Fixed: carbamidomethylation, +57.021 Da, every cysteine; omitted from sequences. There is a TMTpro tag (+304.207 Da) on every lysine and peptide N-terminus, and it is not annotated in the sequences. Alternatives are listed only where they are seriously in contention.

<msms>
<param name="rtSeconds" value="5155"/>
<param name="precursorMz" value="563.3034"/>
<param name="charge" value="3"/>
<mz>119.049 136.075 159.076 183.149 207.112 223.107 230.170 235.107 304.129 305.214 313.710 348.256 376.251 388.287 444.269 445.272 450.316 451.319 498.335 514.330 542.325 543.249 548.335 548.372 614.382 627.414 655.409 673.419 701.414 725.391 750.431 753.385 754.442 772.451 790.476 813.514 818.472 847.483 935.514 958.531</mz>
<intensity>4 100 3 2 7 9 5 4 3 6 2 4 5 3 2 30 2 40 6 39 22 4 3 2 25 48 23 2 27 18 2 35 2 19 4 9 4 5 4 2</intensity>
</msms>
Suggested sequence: AS(+79.97)PLYASYK - 99%
Mods: phosphorylation on S2
Elemental formula: C63[13C]14H121N12[15N]4O23P
Monoisotopic mass: 1686.8879 Da
Mass error: +0.3 ppm
Bonds covered: 7 of 8
Protein: Brain-enriched guanylate kinase-associated protein (Begain, O88881)
Location: 483-491
Order taken from the database: P3-L4
Ion assignments: 136.075 is Imm-Y, 159.076 is AS internal, 207.112 is YA-CO internal, 235.107 is YA internal, 305.214 is whole tag, 348.256 is a1, 376.251 is b1, 445.272 is b2-H3PO4, 451.319 is y1, 542.325 is b3-H3PO4, 543.249 is b2, 614.382 is y2, 655.409 is b4-H3PO4, 701.414 is y3, 725.391 is a4, 753.385 is b4, 754.442 is y4-H2O, 772.451 is y4, 818.472 is b5-H3PO4, 935.514 is y5

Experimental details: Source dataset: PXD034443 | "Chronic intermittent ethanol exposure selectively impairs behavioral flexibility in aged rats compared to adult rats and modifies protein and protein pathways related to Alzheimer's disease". The material is from Rattus norvegicus. Experimental condition: material: hippocampus; time: aged (70 weeks old at start); extract: phosphopeptide enrichment; tmt mix: ethanol gavage and water gavage rats; fraction: 4. Enzymatic digestion was performed using trypsin. Note that the instrument was Q Exactive HF.